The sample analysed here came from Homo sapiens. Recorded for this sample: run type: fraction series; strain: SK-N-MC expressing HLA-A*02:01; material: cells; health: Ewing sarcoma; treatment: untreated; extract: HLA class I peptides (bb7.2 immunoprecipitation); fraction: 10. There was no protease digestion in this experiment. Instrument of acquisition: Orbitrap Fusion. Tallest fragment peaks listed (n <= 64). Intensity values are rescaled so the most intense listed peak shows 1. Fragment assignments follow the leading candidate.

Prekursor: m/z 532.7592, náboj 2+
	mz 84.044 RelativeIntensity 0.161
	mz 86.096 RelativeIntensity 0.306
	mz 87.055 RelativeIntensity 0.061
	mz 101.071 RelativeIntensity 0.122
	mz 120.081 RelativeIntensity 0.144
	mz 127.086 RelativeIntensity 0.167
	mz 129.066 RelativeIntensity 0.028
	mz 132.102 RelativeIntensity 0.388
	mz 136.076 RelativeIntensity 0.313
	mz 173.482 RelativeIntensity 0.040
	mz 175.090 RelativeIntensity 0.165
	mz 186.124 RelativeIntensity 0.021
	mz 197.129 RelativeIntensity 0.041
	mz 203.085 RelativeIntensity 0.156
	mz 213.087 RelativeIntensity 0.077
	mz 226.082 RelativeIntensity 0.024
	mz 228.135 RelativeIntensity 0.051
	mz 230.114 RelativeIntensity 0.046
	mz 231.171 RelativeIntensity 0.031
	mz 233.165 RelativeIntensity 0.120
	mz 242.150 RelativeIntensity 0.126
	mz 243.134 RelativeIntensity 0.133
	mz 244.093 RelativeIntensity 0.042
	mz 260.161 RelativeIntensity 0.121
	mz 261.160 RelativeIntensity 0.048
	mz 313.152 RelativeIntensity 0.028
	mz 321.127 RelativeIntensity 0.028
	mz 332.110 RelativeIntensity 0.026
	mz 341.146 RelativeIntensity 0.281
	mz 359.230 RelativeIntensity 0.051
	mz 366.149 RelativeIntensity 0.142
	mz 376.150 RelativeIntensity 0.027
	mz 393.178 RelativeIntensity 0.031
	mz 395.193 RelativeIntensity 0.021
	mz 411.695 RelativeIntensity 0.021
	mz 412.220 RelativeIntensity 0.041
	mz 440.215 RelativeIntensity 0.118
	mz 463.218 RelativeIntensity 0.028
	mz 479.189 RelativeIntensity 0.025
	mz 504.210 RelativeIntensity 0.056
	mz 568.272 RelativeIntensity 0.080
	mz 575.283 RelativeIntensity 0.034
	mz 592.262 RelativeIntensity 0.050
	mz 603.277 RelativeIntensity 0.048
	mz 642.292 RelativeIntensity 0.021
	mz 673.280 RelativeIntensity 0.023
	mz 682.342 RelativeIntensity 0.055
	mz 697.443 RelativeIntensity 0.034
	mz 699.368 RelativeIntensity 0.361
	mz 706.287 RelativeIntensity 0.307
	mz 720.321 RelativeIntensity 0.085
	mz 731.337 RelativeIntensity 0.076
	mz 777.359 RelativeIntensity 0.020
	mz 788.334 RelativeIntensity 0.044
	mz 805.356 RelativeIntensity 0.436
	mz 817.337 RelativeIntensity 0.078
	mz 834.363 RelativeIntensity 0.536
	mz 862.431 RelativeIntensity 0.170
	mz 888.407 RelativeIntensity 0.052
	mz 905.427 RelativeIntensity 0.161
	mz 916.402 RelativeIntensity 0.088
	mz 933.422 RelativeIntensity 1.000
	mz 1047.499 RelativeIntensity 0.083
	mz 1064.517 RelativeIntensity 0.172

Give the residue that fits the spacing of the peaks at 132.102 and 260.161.
The step is 128.059; glutamine (Q) has residue mass 128.059 and matches it.

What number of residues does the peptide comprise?
It has 9 residues.

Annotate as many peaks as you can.
132.102	y1
260.161	y2
359.230	y3
699.368	y6
862.431	y7
203.085	b2
366.149	b3
706.287	b6
805.356	b7
933.422	b8
242.150	y2-H2O
243.134	y2-NH3
682.342	y6-NH3
788.334	b7-NH3
175.090	a2
777.359	a7
213.087	internal-PD
228.135	internal-QV
244.093	internal-DQ
341.146	internal-PDQ
376.150	internal-YPD
440.215	internal-PDQV
504.210	internal-YPDQ
568.272	internal-PDQVQ
84.044	imm(Q-NH3)
86.096	imm(L/I)
101.071	imm(Q)
136.076	imm(Y)

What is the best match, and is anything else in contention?
AMYPDQVQL
Confidence: 99%